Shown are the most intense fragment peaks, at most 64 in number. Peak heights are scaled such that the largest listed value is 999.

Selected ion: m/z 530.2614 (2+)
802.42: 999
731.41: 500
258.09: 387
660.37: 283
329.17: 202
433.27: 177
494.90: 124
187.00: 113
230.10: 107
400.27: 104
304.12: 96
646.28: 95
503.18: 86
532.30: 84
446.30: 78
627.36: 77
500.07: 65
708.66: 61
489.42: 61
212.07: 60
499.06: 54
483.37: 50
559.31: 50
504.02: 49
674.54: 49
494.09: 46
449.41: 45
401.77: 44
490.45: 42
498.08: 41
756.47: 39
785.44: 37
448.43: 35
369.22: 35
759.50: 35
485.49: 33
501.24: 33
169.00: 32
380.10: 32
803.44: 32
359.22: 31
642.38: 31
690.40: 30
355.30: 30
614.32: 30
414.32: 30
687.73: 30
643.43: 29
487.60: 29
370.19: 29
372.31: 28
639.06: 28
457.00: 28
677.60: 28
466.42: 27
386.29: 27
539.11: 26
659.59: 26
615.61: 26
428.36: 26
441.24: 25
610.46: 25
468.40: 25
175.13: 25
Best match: AWAAQVEER
Confidence in the match: 99%
Modifications: none | Monoisotopic mass: 1058.5145 Da | Precursor error: -5.9 ppm | Explained intensity: 63% | Cleavages seen: 8 of 8 | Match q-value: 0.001 | Precursor neutral mass: 1058.508 Da | Residues the ladder does not order: none
Marked peaks: [(175.13, "y1"), (230.10, "a2"), (258.09, "b2"), (304.12, "y2"), (329.17, "b3"), (400.27, "b4"), (433.27, "y3"), (494.90, "y8²⁺"), (532.30, "y4"), (627.36, "b6"), (642.38, "y5-H2O"), (660.37, "y5"), (731.41, "y6"), (756.47, "b7"), (785.44, "y7-NH3"), (802.42, "y7"), (803.44, "y7 13C")]

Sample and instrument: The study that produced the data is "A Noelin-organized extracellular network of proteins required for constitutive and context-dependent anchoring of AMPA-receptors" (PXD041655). Organisms in this study: Mus musculus and Rattus norvegicus. Experimental condition: method: Orbitrap Elite, nanoLC-MS/MS, CID top-10, positive; genotype: wild type; treatment: affinity purification with anti-GluA1-4 antibody mix. Digestion enzyme: trypsin. Fragmented by CID. The fragment scans are low resolution (about ±0.5 m/z).